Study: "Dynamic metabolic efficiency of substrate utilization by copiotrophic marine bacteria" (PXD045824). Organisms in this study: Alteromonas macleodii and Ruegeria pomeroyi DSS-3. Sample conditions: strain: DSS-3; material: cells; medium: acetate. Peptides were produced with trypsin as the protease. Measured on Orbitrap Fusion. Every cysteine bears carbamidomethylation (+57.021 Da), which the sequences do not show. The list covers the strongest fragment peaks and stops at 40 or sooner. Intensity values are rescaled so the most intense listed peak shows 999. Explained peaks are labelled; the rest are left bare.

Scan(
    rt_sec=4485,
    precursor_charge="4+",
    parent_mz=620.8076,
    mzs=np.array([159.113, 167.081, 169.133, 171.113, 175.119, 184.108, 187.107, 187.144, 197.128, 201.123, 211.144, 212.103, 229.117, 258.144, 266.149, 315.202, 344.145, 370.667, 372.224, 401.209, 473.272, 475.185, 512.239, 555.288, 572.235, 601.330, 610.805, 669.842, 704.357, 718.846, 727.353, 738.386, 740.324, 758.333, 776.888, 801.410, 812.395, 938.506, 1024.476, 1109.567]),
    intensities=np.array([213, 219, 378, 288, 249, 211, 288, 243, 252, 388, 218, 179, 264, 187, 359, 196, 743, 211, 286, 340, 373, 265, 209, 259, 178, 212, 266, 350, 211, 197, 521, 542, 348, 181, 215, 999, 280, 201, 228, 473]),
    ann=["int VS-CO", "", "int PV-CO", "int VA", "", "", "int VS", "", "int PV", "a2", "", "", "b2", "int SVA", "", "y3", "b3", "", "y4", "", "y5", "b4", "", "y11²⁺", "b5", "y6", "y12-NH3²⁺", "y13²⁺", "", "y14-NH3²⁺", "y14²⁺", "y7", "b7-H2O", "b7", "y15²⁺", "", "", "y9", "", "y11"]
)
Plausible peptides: {"VEDMPVSVAVDTQGNSIHQTGPAK": "very strong"}
Modifications: none
Cleavages seen: 15 of 23
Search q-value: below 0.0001
Precursor neutral mass: 2479.201 Da
Residues whose order the peaks leave open: V1-E2, V6-S7, V8-A9, T12-Q13, G14-N15, S16-I17, P22-K24